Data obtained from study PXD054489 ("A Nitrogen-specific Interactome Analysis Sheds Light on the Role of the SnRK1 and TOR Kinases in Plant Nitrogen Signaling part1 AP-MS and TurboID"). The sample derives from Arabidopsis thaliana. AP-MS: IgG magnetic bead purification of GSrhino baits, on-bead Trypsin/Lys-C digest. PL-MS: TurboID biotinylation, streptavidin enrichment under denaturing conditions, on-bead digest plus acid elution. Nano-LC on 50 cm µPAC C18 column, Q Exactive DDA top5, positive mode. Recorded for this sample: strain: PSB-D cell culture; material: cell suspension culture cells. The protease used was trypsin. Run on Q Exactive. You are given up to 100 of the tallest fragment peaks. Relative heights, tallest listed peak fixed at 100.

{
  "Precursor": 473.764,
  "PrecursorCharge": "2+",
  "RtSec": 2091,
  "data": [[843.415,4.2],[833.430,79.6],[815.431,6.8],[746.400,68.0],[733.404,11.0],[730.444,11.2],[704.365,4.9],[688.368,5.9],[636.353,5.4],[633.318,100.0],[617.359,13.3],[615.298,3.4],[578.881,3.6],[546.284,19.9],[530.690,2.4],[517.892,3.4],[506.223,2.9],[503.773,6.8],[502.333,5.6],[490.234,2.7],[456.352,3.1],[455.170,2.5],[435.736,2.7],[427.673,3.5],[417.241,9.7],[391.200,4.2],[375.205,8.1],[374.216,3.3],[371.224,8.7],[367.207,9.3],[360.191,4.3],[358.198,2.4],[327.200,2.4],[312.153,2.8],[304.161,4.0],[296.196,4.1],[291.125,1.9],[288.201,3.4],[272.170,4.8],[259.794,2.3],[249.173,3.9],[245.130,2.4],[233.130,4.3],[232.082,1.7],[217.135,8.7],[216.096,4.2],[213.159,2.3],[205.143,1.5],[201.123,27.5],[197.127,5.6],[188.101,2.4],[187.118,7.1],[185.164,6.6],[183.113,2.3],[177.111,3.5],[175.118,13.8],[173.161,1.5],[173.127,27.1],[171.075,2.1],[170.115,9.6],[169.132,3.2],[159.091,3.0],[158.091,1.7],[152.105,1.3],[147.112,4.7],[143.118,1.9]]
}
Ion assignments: y(1) (175.118), y(2) (304.161), y(3) (417.241), y(4) (546.284), y(5) (633.318), y(6) (746.400), y(7) (833.430), b(2) (201.123), y(1)-NH3 (158.091), y(5)-H2O (615.298), y(7)-H2O (815.431), b(2)-H2O (183.113), b(3)-H2O (296.196), a(2) (173.127)
Peptide call: LSLSELER
Probability correct: 50%
Lower-ranked matches: LSISELER (prob. 50%)
Precursor neutral mass: 945.513 Da